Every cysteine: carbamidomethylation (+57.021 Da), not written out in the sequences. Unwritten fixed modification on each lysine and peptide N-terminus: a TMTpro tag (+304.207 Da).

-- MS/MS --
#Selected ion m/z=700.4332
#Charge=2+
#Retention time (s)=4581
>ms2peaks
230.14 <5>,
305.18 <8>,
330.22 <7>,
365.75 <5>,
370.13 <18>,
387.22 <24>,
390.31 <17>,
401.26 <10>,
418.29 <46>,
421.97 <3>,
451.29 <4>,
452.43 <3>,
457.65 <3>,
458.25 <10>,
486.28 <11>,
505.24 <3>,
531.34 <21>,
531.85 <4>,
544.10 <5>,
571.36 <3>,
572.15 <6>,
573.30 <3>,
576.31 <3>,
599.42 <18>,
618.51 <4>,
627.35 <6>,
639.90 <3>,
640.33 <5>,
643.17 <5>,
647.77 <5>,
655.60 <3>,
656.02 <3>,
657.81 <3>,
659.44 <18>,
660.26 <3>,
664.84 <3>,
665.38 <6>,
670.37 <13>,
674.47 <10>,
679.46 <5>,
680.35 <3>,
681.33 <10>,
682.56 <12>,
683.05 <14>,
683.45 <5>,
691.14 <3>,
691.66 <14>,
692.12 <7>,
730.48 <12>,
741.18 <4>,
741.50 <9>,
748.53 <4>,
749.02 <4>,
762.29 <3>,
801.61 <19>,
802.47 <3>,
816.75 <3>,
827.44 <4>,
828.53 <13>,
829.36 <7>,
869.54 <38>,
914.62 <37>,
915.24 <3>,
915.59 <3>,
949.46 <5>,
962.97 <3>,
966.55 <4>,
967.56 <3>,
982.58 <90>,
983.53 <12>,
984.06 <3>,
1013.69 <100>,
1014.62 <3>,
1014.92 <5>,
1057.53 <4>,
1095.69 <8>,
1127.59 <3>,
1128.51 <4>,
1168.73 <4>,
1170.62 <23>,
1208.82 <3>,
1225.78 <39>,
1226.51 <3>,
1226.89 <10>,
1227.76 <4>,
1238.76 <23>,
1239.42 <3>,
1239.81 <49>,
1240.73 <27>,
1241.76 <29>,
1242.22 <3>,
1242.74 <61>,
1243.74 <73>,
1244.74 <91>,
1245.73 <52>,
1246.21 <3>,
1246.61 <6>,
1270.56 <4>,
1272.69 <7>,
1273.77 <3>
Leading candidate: IIQAALVPDR
Est. probability: 0.99
Runners-up: none
Mods: only the fixed ones; Calculated monoisotopic mass: 1398.8519 Da; Error: -0.1 ppm; Intensity explained: 42%; Backbone bonds with an ion: 8 of 9; From protein: Methionyl-tRNA formyltransferase (fmt, A0A291Q3C6); Residues: 245-254; Order not shown by the fragments: P8-D9
Assignments:
y3-NH3	370.13
y3	387.22
a1	390.31
b1	418.29
y4	486.28
b2	531.34
y5	599.42
b3	659.44
b3+i	660.26
y6	670.37
prec-H2O^2	691.66
b4	730.48
y7	741.50
b5	801.61
b5+i	802.47
y8	869.54
b6	914.62
y9	982.58
y9+i	983.53
b7	1013.69
b7+i	1014.62
b9-NH3	1208.82
b9	1225.78

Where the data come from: Organism of origin: Streptomyces formicae. Sample conditions: material: whole-cell biomass; medium: SFM agar; time: 5 days growth. Digest: trypsin. Spectra were acquired by CID fragmentation; the instrument was Orbitrap Eclipse. Low-resolution MS/MS; allow 0.5 m/z on fragment masses.